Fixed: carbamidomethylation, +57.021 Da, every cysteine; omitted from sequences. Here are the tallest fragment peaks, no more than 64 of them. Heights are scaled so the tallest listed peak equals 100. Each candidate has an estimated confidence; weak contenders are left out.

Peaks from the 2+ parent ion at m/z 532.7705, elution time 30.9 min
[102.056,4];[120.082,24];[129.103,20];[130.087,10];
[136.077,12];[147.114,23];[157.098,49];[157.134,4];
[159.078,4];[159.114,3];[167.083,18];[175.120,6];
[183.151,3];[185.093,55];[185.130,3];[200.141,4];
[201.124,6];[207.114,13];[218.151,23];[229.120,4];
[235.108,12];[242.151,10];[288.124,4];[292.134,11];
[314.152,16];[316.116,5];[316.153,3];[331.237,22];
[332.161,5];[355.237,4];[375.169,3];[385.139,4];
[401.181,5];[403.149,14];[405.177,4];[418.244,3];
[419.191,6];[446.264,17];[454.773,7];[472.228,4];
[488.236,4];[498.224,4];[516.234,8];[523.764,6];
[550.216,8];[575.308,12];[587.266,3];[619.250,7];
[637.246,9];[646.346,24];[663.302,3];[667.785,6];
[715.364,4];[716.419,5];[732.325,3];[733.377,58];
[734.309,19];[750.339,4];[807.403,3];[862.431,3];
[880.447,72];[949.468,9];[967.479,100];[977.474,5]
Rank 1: PSFSAEDIAK
Posterior probability: 0.99
Other candidates: none close
Monoisotopic mass: 1063.5186 Da; Intensity explained: 82%; Neutral mass: 1063.526 Da; Residues the ladder does not order: none
Peak identities:
[102.056,4] "immonium E";[120.082,24] "immonium F";[129.103,20] "y1-H2O";[130.087,10] "y1-NH3";
[136.077,12] "?";[147.114,23] "y1";[157.098,49] "a2";[157.134,4] "int IA-CO";
[159.078,4] "int SA";[159.114,3] "?";[167.083,18] "b2-H2O";[175.120,6] "?";
[183.151,3] "?";[185.093,55] "b2";[185.130,3] "int IA";[200.141,4] "y2-H2O";
[201.124,6] "y2-NH3";[207.114,13] "int SF-CO";[218.151,23] "y2";[229.120,4] "int DI";
[235.108,12] "int SF";[242.151,10] "?";[288.124,4] "int SAE";[292.134,11] "?";
[314.152,16] "b3-H2O";[316.116,5] "int AED";[316.153,3] "?";[331.237,22] "y3";
[332.161,5] "b3";[355.237,4] "?";[375.169,3] "?";[385.139,4] "?";
[401.181,5] "b4-H2O";[403.149,14] "int SAED";[405.177,4] "?";[418.244,3] "?";
[419.191,6] "b4";[446.264,17] "y4";[454.773,7] "?";[472.228,4] "?";
[488.236,4] "?";[498.224,4] "?";[516.234,8] "?";[523.764,6] "precursor-H2O 2+";
[550.216,8] "?";[575.308,12] "y5";[587.266,3] "?";[619.250,7] "?";
[637.246,9] "?";[646.346,24] "y6";[663.302,3] "?";[667.785,6] "?";
[715.364,4] "y7-H2O";[716.419,5] "?";[732.325,3] "?";[733.377,58] "y7";
[734.309,19] "b7";[750.339,4] "?";[807.403,3] "?";[862.431,3] "y8-H2O";
[880.447,72] "y8";[949.468,9] "y9-H2O";[967.479,100] "y9";[977.474,5] "?"

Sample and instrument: Conditions of this sample: run type: standard; material: synthetic tryptic peptide pool. Acquisition details: instrument Orbitrap Fusion ETD, fragmentation HCD. Origin: chemical peptide synthesis.